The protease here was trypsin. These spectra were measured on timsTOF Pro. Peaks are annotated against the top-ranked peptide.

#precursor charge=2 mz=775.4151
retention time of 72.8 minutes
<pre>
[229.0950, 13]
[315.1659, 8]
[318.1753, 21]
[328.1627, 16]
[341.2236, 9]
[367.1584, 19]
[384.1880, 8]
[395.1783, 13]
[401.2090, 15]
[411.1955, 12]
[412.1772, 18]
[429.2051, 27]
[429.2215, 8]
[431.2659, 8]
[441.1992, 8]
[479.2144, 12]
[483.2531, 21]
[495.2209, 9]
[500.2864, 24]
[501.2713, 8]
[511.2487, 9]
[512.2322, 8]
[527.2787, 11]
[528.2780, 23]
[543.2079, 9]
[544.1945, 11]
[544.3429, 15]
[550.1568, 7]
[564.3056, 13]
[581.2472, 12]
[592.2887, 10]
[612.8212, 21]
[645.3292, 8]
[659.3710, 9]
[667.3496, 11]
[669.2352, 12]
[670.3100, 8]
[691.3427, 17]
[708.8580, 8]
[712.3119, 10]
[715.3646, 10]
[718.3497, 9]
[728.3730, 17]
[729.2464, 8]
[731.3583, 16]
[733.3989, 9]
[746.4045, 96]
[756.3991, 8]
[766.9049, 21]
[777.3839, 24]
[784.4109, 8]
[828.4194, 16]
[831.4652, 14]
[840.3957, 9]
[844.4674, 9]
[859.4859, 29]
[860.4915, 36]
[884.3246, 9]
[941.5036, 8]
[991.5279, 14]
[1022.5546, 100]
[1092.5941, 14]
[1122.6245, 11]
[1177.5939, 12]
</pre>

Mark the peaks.
y3 +GNK (318.1753); y4 +I (431.2659); y5 +I (544.3429); y6 +D (659.3710); y7 +S (746.4045); y8 +I (859.4859); y9 +Y (1022.5546); b3 +VTN (315.1659); b4 +N (429.2051); b5 +V (528.2780); b6 +Y (691.3427); b4-H2O (411.1955); b4-NH3 (412.1772); b5-NH3 (511.2487); prec-NH3++ (766.9049); internal-NN (229.0950); internal-NNV (328.1627); internal-YISD (479.2144)

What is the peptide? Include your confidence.
VTNNVYISDIIGNK (99%)

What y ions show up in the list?
y3, y4, y5, y6, y7, y8 and y9.

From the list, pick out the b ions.
b3, b4, b5 and b6.

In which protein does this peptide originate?
ER degradation-enhancing alpha-mannosidase-like protein 1 (mnl1, O94726), residues 571 to 584.

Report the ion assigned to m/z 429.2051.
The ion b4 gives the peak at m/z 429.2051; it corresponds to the first 4 residues (VTNN), charge 1+.